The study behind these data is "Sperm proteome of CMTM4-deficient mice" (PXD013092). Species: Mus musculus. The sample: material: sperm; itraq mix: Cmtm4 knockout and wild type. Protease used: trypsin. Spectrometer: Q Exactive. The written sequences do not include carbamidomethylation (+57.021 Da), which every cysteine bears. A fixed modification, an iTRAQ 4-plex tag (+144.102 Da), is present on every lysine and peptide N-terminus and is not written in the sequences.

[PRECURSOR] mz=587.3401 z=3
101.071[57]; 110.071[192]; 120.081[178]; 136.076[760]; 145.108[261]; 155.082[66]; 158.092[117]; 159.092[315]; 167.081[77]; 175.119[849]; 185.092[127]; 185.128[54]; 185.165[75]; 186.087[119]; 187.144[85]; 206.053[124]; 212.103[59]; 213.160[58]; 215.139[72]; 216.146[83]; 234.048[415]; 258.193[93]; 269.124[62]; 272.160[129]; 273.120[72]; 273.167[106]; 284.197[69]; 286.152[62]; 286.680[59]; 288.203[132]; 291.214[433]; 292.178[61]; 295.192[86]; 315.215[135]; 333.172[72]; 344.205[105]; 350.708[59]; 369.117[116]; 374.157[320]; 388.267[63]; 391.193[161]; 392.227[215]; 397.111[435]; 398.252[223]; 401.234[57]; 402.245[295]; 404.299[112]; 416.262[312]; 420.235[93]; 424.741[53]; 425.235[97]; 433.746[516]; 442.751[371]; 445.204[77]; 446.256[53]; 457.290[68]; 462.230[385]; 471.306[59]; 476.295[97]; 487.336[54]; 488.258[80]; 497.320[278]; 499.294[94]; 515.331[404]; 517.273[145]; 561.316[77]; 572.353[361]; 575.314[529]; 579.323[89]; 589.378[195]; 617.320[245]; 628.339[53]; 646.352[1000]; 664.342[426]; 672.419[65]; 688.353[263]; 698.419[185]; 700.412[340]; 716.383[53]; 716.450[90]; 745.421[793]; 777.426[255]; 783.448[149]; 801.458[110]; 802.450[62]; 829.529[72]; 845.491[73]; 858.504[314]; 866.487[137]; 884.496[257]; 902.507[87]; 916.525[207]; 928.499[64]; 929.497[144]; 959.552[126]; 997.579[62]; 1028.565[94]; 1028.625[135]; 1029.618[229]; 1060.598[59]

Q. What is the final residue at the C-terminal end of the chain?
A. Arginine, i.e. R.

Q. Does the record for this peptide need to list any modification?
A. None.

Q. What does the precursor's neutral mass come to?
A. Evaluating 3 × (m/z − 1.00728) gives 1758.998 Da.

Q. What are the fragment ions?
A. 175.119 = y1 +R, 391.193 = y3 +TD, 462.230 = y4 +A, 575.314 = y5 +I, 646.352 = y6 +A, 745.421 = y7 +V, 858.504 = y8 +L, 959.552 = y9 +T, 1060.598 = y10 +T, 216.146 = b1 +A, 315.215 = b2 +V, 416.262 = b3 +T, 515.331 = b4 +V, 572.353 = b5 +G, 700.412 = b6 +Q, 801.458 = b7 +T, 902.507 = b8 +T, 158.092 = y1-NH3, 273.120 = y2-NH3, 445.204 = y4-NH3, 628.339 = y6-H2O, 398.252 = b3-H2O, 497.320 = b4-H2O, 783.448 = b7-H2O, 884.496 = b8-H2O, 997.579 = b9-H2O, 388.267 = a3, 487.336 = a4, 672.419 = a6, 284.197 = int(LVA), 101.071 = imm(Q), 145.108 = tag ion

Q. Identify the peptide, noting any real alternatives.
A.
  AVTVGQTTLVAIATDR	0.99